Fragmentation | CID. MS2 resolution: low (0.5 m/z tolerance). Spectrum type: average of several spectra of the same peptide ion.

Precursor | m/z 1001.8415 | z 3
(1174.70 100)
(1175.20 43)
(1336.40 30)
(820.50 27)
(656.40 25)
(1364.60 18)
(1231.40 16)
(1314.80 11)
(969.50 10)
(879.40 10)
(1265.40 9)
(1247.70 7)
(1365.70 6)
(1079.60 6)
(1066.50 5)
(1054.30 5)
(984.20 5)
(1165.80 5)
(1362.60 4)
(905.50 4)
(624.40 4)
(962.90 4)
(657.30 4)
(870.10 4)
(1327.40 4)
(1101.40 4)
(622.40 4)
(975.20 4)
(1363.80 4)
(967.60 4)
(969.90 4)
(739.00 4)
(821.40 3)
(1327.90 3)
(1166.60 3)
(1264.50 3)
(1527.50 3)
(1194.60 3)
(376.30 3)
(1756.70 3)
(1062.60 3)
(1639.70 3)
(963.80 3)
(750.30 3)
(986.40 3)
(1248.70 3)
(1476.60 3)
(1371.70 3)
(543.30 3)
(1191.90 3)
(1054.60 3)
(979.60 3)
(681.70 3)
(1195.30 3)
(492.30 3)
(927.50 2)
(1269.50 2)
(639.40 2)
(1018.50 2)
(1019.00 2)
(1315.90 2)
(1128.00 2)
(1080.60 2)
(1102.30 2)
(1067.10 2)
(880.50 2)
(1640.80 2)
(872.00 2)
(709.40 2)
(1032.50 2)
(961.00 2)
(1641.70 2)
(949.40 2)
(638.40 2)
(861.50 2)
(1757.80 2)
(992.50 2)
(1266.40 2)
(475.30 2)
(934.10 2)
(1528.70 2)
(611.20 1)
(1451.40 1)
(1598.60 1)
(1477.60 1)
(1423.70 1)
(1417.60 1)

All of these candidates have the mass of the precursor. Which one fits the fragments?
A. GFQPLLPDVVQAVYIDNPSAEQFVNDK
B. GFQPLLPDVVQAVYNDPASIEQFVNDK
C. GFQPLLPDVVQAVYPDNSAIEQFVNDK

Pick B, GFQPLLPDVVQAVYNDPASIEQFVNDK.

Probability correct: 99%
Annotated peaks: 622.40 y5, 750.30 y6, 879.40 y7, 992.50 y8, 1079.60 y9, 1362.60 y12, 1476.60 y13, 739.00 y13(2+), 1639.70 y14, 820.50 y14(2+), 905.50 y16(2+), 969.50 y17(2+), 1019.00 y18(2+), 1174.70 y21(2+), 1231.40 y22(2+), 1336.40 y24(2+), 543.30 b5, 656.40 b6, 967.60 b9, 1066.50 b10, 1194.60 b11, 1364.60 b13, 927.50 b17(2+), 1265.40 b23(2+), 1314.80 b24(2+), 1371.70 b25(2+), 639.40 b6-17, 657.30 b6 iso1, 880.50 y7 iso1, 1080.60 y9 iso1, 1365.70 b13 iso1, 1477.60 y13 iso1, 1640.80 y14 iso1